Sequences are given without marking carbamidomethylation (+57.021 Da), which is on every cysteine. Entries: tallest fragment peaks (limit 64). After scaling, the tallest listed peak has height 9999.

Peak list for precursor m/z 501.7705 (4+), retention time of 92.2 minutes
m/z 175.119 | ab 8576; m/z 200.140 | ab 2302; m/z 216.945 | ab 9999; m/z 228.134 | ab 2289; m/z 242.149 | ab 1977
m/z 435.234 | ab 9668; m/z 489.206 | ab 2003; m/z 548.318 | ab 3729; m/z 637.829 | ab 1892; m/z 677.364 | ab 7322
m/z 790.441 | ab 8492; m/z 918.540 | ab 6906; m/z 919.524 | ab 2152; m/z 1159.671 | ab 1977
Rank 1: MTANAENILQKLELPYR
Match probability: 99%
Modified residues: none
Calculated mass: 2003.0510 Da
Precursor mass error: +0.9 ppm
Backbone bonds with an ion: 8 of 16
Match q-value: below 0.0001
Species: Streptococcus mutans
Order not shown by the fragments: M1-A5, E6-I8, L9-Q10, P15-Y16
Ion assignments: 175.119: y1, 435.234: y3, 548.318: y4, 677.364: y5, 790.441: y6, 918.540: y7, 1159.671: y9, 489.206: b5, 200.140: internal NI-CO, 228.134: internal NI, 242.149: internal LQ

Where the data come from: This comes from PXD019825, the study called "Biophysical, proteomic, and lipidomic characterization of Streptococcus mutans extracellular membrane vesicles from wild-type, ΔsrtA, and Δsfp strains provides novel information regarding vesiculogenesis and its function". Origin (species): Streptococcus mutans serotype C. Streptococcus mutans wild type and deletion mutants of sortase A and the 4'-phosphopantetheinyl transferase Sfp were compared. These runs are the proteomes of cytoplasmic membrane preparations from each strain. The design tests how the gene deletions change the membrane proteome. Proteins were proteolysed with trypsin. Data acquired on Q Exactive HF.